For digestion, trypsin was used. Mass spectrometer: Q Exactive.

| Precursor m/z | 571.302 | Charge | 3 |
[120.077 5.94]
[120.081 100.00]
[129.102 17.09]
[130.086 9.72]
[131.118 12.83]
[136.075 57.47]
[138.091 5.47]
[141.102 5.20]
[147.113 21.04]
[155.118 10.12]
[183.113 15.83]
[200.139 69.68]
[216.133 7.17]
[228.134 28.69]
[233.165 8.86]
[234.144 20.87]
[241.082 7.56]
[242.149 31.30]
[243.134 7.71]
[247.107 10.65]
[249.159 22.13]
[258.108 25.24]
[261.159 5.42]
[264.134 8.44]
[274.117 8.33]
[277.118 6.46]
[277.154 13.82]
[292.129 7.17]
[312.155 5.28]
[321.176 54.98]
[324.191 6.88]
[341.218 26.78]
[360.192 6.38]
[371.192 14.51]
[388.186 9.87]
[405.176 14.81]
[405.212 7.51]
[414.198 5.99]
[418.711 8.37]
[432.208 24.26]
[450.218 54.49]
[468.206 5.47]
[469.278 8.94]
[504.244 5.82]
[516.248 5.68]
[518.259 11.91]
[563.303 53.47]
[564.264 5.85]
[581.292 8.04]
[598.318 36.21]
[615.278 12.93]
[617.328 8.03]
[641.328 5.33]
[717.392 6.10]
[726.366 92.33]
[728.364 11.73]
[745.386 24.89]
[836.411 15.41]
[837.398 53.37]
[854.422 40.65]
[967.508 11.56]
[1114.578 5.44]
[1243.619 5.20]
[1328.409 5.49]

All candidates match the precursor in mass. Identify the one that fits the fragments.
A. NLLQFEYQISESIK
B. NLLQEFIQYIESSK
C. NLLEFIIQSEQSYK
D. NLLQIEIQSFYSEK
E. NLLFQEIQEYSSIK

NLLQEFIQYIESSK, choice B. Number of matched b and y ions: 8 for A, 15 for B, 4 for C, 5 for D and 7 for E.

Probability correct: 99%
Peak annotations:
* 147.113 = y1
* 234.144 = y2
* 321.176 = y3
* 450.218 = y4
* 563.303 = y5
* 726.366 = y6
* 854.422 = y7
* 967.508 = y8
* 1114.578 = y9
* 1243.619 = y10
* 228.134 = b2
* 341.218 = b3
* 469.278 = b4
* 598.318 = b5
* 745.386 = b6
* 129.102 = y1-H2O
* 130.086 = y1-NH3
* 216.133 = y2-H2O
* 432.208 = y4-H2O
* 836.411 = y7-H2O
* 837.398 = y7-NH3
* 418.711 = y7-H2O^2
* 324.191 = b3-NH3
* 581.292 = b5-NH3
* 728.364 = b6-NH3
* 200.139 = a2
* 717.392 = a6
* 233.165 = int FI-CO
* 242.149 = int LQ
* 243.134 = int IE
* 249.159 = int YI-CO
* 258.108 = int QE
* 261.159 = int FI
* 264.134 = int QY-CO
* 277.118 = int EF
* 277.154 = int YI
* 292.129 = int QY
* 371.192 = int LQE
* 405.176 = int QEF
* 405.212 = int IQY
* 518.259 = int LQEF
* 120.081 = Imm-F
* 136.075 = Imm-Y